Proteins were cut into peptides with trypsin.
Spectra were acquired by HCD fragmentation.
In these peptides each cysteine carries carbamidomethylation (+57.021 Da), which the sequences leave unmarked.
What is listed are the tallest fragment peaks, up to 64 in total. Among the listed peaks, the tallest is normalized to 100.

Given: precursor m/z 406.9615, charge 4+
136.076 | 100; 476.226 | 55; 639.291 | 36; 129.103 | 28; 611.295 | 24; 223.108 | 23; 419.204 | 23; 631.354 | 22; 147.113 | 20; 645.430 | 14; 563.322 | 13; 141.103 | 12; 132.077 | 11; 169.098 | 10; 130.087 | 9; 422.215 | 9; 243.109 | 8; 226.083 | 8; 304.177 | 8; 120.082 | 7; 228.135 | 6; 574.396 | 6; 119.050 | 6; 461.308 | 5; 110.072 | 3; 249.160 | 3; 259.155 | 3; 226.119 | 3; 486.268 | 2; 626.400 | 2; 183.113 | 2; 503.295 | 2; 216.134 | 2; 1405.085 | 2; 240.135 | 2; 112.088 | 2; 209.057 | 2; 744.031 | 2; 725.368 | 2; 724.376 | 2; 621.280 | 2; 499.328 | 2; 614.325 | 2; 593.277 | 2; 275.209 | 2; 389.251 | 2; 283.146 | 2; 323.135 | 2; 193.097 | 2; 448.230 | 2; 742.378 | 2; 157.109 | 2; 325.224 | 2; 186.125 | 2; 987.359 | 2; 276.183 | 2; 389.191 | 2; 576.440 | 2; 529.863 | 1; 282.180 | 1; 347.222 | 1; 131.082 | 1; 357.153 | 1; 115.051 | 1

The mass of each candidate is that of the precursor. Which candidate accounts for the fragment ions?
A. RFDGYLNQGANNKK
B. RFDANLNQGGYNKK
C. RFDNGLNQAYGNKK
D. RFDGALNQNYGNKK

RFDGYLNQGANNKK, listed as A.

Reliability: 0.99
Interpreted peaks: [(136.076, "Y immonium"), (476.226, "b(4)"), (639.291, "b(5)"), (129.103, "y(1)-H2O"), (611.295, "a(5)"), (419.204, "b(3)"), (631.354, "y(6)"), (147.113, "y(1)"), (130.087, "y(1)-NH3"), (243.109, "int. NQ"), (304.177, "b(2)"), (120.082, "F immonium"), (228.135, "int. LN"), (486.268, "y(4)-NH3"), (503.295, "y(4)"), (112.088, "R-NH3 immonium"), (621.280, "b(5)-H2O"), (614.325, "y(6)-NH3"), (275.209, "y(2)"), (389.251, "y(3)"), (448.230, "a(4)"), (276.183, "a(2)"), (357.153, "int. GANN")]